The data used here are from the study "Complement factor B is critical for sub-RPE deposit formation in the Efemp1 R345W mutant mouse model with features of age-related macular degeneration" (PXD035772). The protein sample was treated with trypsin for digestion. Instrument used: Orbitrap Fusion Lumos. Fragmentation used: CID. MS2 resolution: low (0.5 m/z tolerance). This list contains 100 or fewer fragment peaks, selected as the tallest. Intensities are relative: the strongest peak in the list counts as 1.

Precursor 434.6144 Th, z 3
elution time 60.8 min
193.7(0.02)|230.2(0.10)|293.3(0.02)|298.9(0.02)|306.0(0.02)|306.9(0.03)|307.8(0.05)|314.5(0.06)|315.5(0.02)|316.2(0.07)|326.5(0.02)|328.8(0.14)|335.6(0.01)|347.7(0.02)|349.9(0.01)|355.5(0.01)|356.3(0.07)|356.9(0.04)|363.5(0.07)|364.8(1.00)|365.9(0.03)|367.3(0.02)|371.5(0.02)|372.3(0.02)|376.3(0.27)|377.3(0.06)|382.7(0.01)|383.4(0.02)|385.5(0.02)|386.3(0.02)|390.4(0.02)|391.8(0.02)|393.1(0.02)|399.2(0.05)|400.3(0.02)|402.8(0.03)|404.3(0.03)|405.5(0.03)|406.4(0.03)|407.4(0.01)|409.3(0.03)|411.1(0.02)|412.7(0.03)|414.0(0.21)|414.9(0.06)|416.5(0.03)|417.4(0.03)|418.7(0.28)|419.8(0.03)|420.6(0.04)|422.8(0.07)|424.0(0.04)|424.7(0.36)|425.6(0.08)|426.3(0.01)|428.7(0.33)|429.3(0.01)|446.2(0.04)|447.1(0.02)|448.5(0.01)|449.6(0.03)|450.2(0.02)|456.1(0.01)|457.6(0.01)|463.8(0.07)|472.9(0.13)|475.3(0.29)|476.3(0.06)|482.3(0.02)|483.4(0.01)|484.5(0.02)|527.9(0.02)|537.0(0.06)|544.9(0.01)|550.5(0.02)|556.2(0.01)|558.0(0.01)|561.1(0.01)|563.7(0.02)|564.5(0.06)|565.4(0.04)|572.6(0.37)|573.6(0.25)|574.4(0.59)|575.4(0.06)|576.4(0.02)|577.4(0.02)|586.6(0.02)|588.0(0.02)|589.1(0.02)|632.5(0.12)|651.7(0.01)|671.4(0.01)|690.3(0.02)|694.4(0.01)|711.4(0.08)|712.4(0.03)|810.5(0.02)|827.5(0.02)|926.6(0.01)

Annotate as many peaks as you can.
376.3 [y1 +K[TMT6plex]], 475.3 [y2 +V], 574.4 [y3 +V], 364.8 [b4++], 827.5 [b5 +V], 414.0 [b5++], 463.8 [b6++ +V], 711.4 [b4-NH3], 428.7 [p-H2O+++], 377.3 [y1 isotope], 476.3 [y2 isotope], 575.4 [y3 isotope], 712.4 [b4-NH3 isotope]

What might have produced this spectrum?
[TMT6plex]-RLNDVVK[TMT6plex] (0.95)